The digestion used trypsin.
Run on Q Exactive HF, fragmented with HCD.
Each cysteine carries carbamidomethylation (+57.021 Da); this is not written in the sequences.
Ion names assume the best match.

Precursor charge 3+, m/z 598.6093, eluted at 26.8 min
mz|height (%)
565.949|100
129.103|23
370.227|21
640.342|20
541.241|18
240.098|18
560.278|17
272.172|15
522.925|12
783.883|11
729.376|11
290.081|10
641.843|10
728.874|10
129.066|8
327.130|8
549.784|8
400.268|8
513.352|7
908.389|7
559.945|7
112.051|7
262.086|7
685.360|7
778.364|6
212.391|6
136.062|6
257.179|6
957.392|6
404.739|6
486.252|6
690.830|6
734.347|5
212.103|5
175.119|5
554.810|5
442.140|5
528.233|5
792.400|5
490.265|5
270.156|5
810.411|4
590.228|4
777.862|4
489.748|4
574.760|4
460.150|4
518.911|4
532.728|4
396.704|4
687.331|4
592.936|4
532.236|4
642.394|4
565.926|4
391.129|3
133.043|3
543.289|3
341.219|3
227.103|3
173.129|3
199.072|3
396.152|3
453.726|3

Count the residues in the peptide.
It has 16 residues.

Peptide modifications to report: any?
Yes, modified as follows: cyclisation to pyroglutamate on the N-terminus and phosphorylation on S10.

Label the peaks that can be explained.
175.12 (y1 +R); 272.17 (y2 +P); 400.27 (y3 +K); 513.35 (y4 +L); 257.18 (y4++); 642.39 (y5 +E); 370.23 (y6++ +P); 453.73 (y7++ +S(ph)); 690.83 (y12++); 734.35 (y13++ +S); 777.86 (y14++ +S); 518.91 (y14+++); 240.10 (b2 +(pyro)-QQ); 327.13 (b3 +S); 404.74 (y7-H3PO4++); 554.81 (y10-H3PO4++); 641.84 (y12-H3PO4++); 685.36 (y13-H3PO4++); 728.87 (y14-H3PO4++); 396.15 (b4-H2O); 957.39 (b10-H3PO4); 212.10 (a2); 565.95 (prec-H3PO4+++); 592.94 (prec-NH3+++); 227.10 (int(PE)); 729.38 (y14-H3PO4++ isotope); 778.36 (y14++ isotope)

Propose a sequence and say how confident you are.
(pyro)-QQSSSSKGDS(ph)PELKPR
Confidence: 0.99